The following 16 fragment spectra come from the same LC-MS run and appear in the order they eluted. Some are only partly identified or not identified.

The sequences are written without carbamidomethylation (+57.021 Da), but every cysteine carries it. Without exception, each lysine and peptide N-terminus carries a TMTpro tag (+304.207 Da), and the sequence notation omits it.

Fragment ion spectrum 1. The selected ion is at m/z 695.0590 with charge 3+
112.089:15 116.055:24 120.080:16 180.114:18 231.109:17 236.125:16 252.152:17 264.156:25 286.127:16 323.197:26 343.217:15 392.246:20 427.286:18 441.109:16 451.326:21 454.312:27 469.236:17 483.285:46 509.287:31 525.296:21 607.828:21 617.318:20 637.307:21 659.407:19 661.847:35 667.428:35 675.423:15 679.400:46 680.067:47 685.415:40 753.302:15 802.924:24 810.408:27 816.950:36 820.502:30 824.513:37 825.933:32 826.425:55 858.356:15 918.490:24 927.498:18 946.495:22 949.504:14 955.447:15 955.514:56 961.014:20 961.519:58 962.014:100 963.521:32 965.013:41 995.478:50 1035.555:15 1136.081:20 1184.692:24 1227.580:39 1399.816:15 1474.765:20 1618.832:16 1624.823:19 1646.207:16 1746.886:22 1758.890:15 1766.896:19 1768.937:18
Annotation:
| m/z | ion |
|---|---|
| 451.326 | y(1) +K |
| 343.217 | y(3)^2 +PH |
| 1399.816 | y(9) |
| 392.246 | b(1) +S |
| 824.513 | y(4)-17 |
Candidates, best first:
1. SYESQMVIRPHK (prob. 90%)
Modifications: only the fixed ones | Elemental formula: C80[13C]14H153N21[15N]4O25S | Theoretical neutral mass: 2082.1541 Da | Protein match: StAR-related lipid transfer protein 7, mitochondrial (STARD7, Q9NQZ5)

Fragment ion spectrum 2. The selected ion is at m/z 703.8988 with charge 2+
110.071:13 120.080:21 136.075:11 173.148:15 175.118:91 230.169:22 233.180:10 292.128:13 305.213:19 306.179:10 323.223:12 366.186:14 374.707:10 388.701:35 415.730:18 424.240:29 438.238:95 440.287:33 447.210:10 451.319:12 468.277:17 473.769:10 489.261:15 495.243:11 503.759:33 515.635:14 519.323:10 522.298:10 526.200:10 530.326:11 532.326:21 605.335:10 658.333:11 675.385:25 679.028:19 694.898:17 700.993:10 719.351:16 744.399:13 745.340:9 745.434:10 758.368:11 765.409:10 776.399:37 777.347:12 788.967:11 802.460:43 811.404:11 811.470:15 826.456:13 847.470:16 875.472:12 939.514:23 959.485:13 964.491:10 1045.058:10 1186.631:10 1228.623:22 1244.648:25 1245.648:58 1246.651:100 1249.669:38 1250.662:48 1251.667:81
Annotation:
| m/z | ion |
|---|---|
| 175.118 | y(1) +R |
| 532.326 | y(4) +MLL |
| 745.434 | y(6) +NV |
| 802.460 | y(7) +G |
| 939.514 | y(8) +H |
| 468.277 | b(1) +Y |
| 605.335 | b(2) +H |
| 776.399 | b(4) +GN |
| 388.701 | b(4)^2 |
| 875.472 | b(5) +V |
| 438.238 | b(5)^2 |
| 503.759 | b(6)^2 +M |
| 495.243 | b(6)-17^2 |
| 440.287 | a(1) |
| 847.470 | a(5) |
| 694.898 | prec-18^2 |
| 110.071 | Imm-H |
| 136.075 | Imm-Y |
| 305.213 | tag ion |
Candidates, best first:
1. YHGNVMLLR (prob. 99%)
Modifications: only the fixed ones | Elemental formula: C57[13C]7H104N16[15N]2O15S | Theoretical neutral mass: 1405.7825 Da | Protein match: Fatty acid synthase (FASN, P49327)

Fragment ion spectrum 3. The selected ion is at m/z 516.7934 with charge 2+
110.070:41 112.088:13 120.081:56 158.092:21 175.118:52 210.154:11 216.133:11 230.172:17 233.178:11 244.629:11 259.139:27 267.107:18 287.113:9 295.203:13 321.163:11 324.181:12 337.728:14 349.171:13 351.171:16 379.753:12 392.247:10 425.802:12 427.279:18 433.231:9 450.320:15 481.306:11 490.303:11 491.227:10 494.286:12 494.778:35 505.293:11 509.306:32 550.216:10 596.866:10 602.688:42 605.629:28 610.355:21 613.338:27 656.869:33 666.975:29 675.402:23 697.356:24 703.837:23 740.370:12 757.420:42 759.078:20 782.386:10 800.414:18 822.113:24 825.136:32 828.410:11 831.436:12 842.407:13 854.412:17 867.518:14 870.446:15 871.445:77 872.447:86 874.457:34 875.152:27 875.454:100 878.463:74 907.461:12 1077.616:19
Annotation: -
Candidates, best first: no confident match

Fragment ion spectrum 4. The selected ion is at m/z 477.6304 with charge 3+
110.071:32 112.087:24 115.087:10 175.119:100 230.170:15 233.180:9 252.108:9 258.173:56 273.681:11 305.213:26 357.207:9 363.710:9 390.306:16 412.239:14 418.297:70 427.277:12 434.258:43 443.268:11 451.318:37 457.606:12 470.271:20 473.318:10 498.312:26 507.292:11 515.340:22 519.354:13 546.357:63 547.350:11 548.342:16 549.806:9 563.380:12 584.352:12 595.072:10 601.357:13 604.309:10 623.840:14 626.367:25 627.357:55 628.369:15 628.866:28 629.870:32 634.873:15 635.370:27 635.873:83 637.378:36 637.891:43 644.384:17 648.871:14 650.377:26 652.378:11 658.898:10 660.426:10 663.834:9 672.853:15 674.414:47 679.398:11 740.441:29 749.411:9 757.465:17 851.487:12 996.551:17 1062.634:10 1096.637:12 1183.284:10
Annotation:
| m/z | ion |
|---|---|
| 175.119 | y(1) +R |
| 515.340 | y(4) +ALR |
| 258.173 | y(4)^2 |
| 644.384 | y(5) +E |
| 757.465 | y(6) +L |
| 443.268 | y(7)^2 +Q |
| 507.292 | y(8)^2 +Q |
| 418.297 | b(1) +L |
| 546.357 | b(2) +Q |
| 674.414 | b(3) +Q |
| 427.277 | y(3)-17 |
| 498.312 | y(4)-17 |
| 626.367 | y(5)-18 |
| 627.357 | y(5)-17 |
| 740.441 | y(6)-17 |
| 434.258 | y(7)-18^2 |
| 996.551 | y(8)-17 |
| 390.306 | a(1) |
| 470.271 | internal EALR |
| 112.087 | Imm-R-17 |
| 305.213 | tag ion |
Candidates, best first:
1. LQQLEALRR (prob. 99%)
Modifications: only the fixed ones | Elemental formula: C56[13C]7H112N18[15N]2O17 | Theoretical neutral mass: 1429.8690 Da | Protein match: Aldehyde dehydrogenase family 3 member A2 (ALDH3A2, P51648)

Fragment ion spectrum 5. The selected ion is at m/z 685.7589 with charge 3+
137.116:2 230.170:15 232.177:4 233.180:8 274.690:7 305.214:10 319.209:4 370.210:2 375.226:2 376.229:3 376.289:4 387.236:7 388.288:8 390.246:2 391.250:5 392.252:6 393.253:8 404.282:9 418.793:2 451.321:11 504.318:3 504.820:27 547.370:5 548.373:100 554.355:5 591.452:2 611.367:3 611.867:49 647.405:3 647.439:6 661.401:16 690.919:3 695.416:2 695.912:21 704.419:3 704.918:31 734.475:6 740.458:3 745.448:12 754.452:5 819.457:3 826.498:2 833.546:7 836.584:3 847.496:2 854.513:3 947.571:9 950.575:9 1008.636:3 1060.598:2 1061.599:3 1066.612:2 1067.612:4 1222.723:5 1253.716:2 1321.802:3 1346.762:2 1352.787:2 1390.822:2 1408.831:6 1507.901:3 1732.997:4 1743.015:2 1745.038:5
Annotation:
| m/z | ion |
|---|---|
| 451.321 | y(1) +K |
| 548.373 | y(2) +P |
| 274.690 | y(2)^2 |
| 647.439 | y(3) +V |
| 734.475 | y(4) +S |
| 833.546 | y(5) +V |
| 826.498 | y(10)^2 |
| 404.282 | b(1) +V |
| 836.584 | b(2) +K |
| 418.793 | b(2)^2 |
| 1008.636 | b(4) +GD |
| 504.820 | b(4)^2 |
| 554.355 | b(5)^2 +V |
| 1222.723 | b(6) +D |
| 611.867 | b(6)^2 |
| 1321.802 | b(7) +V |
| 661.401 | b(7)^2 |
| 1408.831 | b(8) +S |
| 704.918 | b(8)^2 |
| 1507.901 | b(9) +V |
| 754.452 | b(9)^2 |
| 1390.822 | b(8)-18 |
| 695.912 | b(8)-18^2 |
| 745.448 | b(9)-18^2 |
| 376.289 | a(1) |
| 305.214 | tag ion |
Candidates, best first:
1. VKGDVDVSVPK (prob. 99%)
Modifications: only the fixed ones | Elemental formula: C74[13C]21H162N16[15N]6O26 | Theoretical neutral mass: 2054.2557 Da | Protein match: Neuroblast differentiation-associated protein AHNAK (AHNAK, Q09666)

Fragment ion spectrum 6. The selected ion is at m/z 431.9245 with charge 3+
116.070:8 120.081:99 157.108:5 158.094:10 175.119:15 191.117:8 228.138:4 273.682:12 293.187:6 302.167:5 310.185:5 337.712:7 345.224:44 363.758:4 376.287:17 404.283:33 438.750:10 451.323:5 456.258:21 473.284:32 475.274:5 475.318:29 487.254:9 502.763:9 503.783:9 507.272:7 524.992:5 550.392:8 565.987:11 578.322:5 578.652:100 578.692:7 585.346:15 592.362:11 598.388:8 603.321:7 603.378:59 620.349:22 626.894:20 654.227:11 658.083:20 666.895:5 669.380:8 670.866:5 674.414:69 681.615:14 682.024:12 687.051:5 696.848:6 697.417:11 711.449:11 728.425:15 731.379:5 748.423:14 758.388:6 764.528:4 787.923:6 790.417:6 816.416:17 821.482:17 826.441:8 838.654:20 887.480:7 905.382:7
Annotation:
| m/z | ion |
|---|---|
| 175.119 | y(1) +R |
| 345.224 | y(3) +GL |
| 473.284 | y(4) +Q |
| 620.349 | y(5) +F |
| 404.283 | b(1) +V |
| 475.318 | b(2) +A |
| 603.378 | b(4) +AG |
| 674.414 | b(5) +A |
| 821.482 | b(6) +F |
| 157.108 | y(1)-18 |
| 158.094 | y(1)-17 |
| 456.258 | y(4)-17 |
| 603.321 | y(5)-17 |
| 302.167 | y(5)-17^2 |
| 731.379 | y(7)-17 |
| 376.287 | a(1) |
| 120.081 | Imm-F |
Candidates, best first:
1. VAAGAFQGLR (prob. 99%)
Modifications: only the fixed ones | Elemental formula: C52[13C]7H97N15[15N]2O15 | Theoretical neutral mass: 1292.7526 Da | Protein match: Leucine-rich alpha-2-glycoprotein (LRG1, P02750)

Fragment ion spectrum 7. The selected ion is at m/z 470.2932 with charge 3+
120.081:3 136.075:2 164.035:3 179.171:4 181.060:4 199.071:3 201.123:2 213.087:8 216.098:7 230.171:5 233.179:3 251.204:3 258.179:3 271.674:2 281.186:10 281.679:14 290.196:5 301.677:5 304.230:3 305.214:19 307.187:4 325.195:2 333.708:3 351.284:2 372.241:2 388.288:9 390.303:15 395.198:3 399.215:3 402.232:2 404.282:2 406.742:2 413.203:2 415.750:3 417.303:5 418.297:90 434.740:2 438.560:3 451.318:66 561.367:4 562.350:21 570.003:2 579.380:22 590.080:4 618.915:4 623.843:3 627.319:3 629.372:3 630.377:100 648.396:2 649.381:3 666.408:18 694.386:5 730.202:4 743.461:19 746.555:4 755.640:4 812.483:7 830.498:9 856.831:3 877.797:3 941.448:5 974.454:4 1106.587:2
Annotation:
| m/z | ion |
|---|---|
| 451.318 | y(1) +K |
| 579.380 | y(2) +Q |
| 290.196 | y(2)^2 |
| 666.408 | y(3) +S |
| 333.708 | y(3)^2 |
| 418.297 | b(1) +I |
| 630.377 | b(3) +PD |
| 743.461 | b(4) +I |
| 830.498 | b(5) +S |
| 561.367 | y(2)-18 |
| 562.350 | y(2)-17 |
| 281.679 | y(2)-17^2 |
| 648.396 | y(3)-18 |
| 649.381 | y(3)-17 |
| 325.195 | y(3)-17^2 |
| 812.483 | b(5)-18 |
| 390.303 | a(1) |
| 201.123 | internal IS |
| 213.087 | internal PD |
| 216.098 | internal SQ |
| 413.203 | internal PDIS |
| 305.214 | tag ion |
Candidates, best first:
1. IPDISQK (prob. 75%)

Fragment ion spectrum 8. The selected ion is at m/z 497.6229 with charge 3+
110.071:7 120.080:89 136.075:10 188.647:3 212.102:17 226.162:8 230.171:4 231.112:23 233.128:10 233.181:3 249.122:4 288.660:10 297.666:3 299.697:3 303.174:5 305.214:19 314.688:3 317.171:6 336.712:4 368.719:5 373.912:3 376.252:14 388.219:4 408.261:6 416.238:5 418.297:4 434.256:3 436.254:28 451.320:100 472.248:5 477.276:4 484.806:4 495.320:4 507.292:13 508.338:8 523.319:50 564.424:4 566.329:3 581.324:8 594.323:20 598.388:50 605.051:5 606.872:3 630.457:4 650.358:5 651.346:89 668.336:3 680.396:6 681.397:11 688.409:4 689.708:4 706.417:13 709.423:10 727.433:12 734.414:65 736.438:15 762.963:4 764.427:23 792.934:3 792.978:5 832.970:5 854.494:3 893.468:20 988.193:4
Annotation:
| m/z | ion |
|---|---|
| 451.320 | y(1) +K |
| 226.162 | y(1)^2 |
| 598.388 | y(2) +F |
| 299.697 | y(2)^2 |
| 727.433 | y(3) +E |
| 436.254 | b(1) +M |
| 507.292 | b(2) +A |
| 594.323 | b(3) +S |
| 651.346 | b(4) +G |
| 764.427 | b(5) +L |
| 893.468 | b(6) +E |
| 709.423 | y(3)-18 |
| 408.261 | a(1) |
| 566.329 | a(3) |
| 736.438 | a(5) |
| 120.080 | Imm-F |
| 305.214 | tag ion |
Candidates, best first:
1. MASGLEFK (prob. 99%)
Modifications: only the fixed ones | Elemental formula: C55[13C]14H113N11[15N]4O18S | Theoretical neutral mass: 1489.8460 Da | Protein match: Thromboxane-A synthase (TBXAS1, P24557)

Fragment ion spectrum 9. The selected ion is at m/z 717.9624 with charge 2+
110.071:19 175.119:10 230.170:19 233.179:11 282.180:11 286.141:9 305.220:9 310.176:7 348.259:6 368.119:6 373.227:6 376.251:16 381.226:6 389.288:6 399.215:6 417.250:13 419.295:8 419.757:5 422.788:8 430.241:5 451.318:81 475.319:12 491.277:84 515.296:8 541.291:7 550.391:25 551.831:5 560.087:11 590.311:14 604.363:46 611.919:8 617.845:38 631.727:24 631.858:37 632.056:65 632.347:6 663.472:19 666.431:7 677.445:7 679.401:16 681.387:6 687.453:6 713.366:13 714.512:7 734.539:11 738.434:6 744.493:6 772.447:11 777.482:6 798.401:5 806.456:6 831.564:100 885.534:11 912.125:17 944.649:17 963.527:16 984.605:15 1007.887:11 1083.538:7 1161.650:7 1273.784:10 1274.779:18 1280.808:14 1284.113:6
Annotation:
| m/z | ion |
|---|---|
| 451.318 | y(1) +K |
| 550.391 | y(2) +V |
| 663.472 | y(3) +L |
| 831.564 | y(5) +PA |
| 944.649 | y(6) +I |
| 376.251 | b(1) +A |
| 491.277 | b(2) +D |
| 604.363 | b(3) +I |
| 772.447 | b(5) +PA |
| 885.534 | b(6) +L |
| 984.605 | b(7) +V |
| 348.259 | a(1) |
| 282.180 | internal IPA |
Candidates, best first:
1. ADIPALVK (prob. 99%)
Modifications: only the fixed ones | Elemental formula: C54[13C]14H117N11[15N]4O17 | Theoretical neutral mass: 1433.9103 Da | Protein match: Hydroxyacid-oxoacid transhydrogenase, mitochondrial (ADHFE1, Q8IWW8)

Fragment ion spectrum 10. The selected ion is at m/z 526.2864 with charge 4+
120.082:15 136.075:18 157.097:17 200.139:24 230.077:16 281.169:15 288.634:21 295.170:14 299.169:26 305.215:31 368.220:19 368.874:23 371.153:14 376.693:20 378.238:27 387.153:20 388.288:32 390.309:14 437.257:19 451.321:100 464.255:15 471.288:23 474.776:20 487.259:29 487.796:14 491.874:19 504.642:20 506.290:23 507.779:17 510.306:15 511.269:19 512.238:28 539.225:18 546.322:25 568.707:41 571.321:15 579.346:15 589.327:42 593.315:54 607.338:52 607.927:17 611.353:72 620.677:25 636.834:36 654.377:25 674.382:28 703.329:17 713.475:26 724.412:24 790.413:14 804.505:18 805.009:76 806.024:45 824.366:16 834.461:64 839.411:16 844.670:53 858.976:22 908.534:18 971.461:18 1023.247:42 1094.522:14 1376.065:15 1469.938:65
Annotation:
| m/z | ion |
|---|---|
| 451.321 | y(1) +K |
| 611.353 | y(2) +C |
| 971.461 | y(5) +DNM |
| 506.290 | b(2) +SN |
| 607.338 | b(3) +T |
| 834.461 | b(5) +LN |
| 839.411 | y(4)-17 |
| 790.413 | y(11)-17^2 |
| 589.327 | b(3)-18 |
| 579.346 | a(3) |
| 299.169 | internal NIA |
| 305.215 | tag ion |
Candidates, best first:
1. SNTLNIALDNMCK (prob. 99%)
Modifications: only the fixed ones | Elemental formula: C76[13C]14H154N20[15N]4O28S2 | Theoretical neutral mass: 2101.1157 Da | Protein match: Catenin alpha-3 (CTNNA3, Q9UI47)

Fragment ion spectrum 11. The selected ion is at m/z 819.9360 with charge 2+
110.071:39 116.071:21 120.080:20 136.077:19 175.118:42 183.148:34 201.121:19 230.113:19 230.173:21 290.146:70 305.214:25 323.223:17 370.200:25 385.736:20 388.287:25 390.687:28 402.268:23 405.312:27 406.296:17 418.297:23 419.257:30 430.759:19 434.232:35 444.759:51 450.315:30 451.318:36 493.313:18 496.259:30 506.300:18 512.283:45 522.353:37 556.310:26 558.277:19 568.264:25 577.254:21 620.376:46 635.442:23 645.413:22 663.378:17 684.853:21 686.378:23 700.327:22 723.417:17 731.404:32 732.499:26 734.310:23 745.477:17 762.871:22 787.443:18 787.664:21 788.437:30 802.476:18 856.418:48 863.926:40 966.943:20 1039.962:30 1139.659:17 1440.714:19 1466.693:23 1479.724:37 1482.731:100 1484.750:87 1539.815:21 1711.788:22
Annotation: -
Candidates, best first: unknown

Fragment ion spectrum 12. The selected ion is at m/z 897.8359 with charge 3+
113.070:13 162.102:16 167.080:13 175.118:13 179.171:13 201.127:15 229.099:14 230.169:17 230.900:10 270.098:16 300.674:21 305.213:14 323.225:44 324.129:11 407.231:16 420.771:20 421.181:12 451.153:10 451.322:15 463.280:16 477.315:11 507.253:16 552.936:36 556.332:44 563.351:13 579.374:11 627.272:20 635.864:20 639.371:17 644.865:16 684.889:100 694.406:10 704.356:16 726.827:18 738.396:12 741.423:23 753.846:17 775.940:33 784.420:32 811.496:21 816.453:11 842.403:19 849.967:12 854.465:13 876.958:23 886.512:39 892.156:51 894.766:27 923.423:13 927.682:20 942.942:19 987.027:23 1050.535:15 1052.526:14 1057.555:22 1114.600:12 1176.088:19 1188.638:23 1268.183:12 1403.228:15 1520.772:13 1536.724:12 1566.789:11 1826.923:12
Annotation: -
Candidates, best first: no reliable match

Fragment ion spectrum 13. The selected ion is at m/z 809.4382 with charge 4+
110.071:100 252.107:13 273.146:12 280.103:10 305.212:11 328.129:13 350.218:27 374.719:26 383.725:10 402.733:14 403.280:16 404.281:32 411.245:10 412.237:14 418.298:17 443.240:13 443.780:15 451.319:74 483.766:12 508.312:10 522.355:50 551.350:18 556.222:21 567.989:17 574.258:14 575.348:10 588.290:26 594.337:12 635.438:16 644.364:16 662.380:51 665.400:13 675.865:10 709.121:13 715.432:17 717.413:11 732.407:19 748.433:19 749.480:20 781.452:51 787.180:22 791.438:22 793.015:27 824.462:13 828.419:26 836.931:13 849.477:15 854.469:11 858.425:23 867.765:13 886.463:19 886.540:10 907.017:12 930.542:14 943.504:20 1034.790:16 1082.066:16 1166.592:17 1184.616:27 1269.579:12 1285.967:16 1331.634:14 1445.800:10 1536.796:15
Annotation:
| m/z | ion |
|---|---|
| 451.319 | y(1) +K |
| 522.355 | y(2) +A |
| 635.438 | y(3) +I |
| 749.480 | y(4) +N |
| 886.540 | y(5) +H |
| 443.780 | y(5)^2 |
| 594.337 | y(8)^2 +DVS |
| 675.865 | y(9)^2 +Y |
| 732.407 | y(10)^2 +I |
| 907.017 | y(13)^2 +LHV |
| 1184.616 | y(18)^2 |
| 404.281 | b(1) +V |
| 551.350 | b(2) +F |
| 665.400 | b(3) +N |
| 836.931 | b(12)^2 |
| 886.463 | b(13)^2 +V |
| 1445.800 | y(10)-18 |
| 748.433 | b(4)-18 |
| 849.477 | b(5)-18 |
| 828.419 | b(12)-17^2 |
| 1166.592 | b(18)-17^2 |
| 252.107 | internal HN |
| 350.218 | internal LHV |
| 556.222 | internal PDDLD |
| 110.071 | Imm-H |
| 305.212 | tag ion |
Candidates, best first:
1. VFNTTPDDLDLHVIYDVSHNIAK (prob. 99%)
Modifications: only the fixed ones | Elemental formula: C134[13C]14H230N32[15N]4O44 | Theoretical neutral mass: 3233.7218 Da | Protein match: RNA-splicing ligase RtcB homolog (RTCB, Q9Y3I0)

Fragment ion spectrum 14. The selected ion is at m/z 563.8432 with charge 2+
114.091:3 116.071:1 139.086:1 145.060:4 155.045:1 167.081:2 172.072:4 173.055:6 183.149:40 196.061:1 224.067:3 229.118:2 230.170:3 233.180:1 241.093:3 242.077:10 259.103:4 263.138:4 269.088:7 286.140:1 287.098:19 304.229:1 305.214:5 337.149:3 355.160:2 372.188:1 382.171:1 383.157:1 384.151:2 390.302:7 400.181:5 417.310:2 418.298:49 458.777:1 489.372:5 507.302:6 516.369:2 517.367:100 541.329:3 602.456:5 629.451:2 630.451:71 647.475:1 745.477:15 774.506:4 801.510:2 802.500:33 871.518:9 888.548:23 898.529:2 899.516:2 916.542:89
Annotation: -
Candidates, best first: unassigned

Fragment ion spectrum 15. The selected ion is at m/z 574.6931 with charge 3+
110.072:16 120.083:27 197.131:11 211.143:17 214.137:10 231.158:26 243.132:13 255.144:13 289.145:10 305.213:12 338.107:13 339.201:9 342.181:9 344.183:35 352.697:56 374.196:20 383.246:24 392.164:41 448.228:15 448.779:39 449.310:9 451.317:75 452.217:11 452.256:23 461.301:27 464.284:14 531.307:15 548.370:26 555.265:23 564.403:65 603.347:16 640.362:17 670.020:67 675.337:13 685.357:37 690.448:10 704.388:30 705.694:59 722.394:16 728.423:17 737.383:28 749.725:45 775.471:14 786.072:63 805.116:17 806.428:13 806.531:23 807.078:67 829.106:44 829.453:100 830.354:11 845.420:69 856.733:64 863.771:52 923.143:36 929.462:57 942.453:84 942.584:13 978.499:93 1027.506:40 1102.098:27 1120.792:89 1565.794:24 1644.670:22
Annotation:
| m/z | ion |
|---|---|
| 451.317 | y(1) +K |
| 564.403 | y(2) +L |
| 806.531 | y(4) +EI |
| 461.301 | b(2) +GV |
| 704.388 | b(4) +QD |
| 305.213 | tag ion |
Candidates, best first:
1. GVQDVLEILK (prob. 90%)
Modifications: only the fixed ones | Elemental formula: C66[13C]14H138N14[15N]4O22 | Theoretical neutral mass: 1721.0584 Da | Protein match: 2-Hydroxyacid oxidase 1 (HAO1, Q9UJM8)

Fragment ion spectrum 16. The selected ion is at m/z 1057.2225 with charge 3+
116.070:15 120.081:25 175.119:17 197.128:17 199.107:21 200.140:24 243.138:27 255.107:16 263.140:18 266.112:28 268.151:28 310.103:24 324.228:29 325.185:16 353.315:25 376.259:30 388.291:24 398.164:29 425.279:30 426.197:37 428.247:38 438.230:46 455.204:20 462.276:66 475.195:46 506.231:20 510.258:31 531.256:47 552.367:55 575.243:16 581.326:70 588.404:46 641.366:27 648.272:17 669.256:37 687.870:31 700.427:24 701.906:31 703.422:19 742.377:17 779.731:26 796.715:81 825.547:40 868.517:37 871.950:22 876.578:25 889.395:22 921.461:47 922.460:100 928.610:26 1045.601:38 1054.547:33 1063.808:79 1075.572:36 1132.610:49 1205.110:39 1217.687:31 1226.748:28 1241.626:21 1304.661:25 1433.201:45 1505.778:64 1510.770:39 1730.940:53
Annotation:
| m/z | ion |
|---|---|
| 552.367 | y(2) +TK |
| 1054.547 | y(6) |
| 922.460 | b(6) |
| 1132.610 | b(8) +PL |
Candidates, best first:
1. ALSEGCPLLEQLNISWCDQVTK (prob. 60%)

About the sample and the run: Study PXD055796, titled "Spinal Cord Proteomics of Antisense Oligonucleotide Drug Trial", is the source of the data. This one is from Homo sapiens. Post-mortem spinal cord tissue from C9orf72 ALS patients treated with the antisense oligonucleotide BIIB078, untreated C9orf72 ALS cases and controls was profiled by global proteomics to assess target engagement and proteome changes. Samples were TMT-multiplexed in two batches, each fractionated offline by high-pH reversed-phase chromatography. Conditions of this sample: run type: fraction series; material: spinal cord tissue; extract: high-pH reversed-phase peptide fraction; fraction: 06. Proteins were digested with trypsin. Setup: Orbitrap Astral, HCD.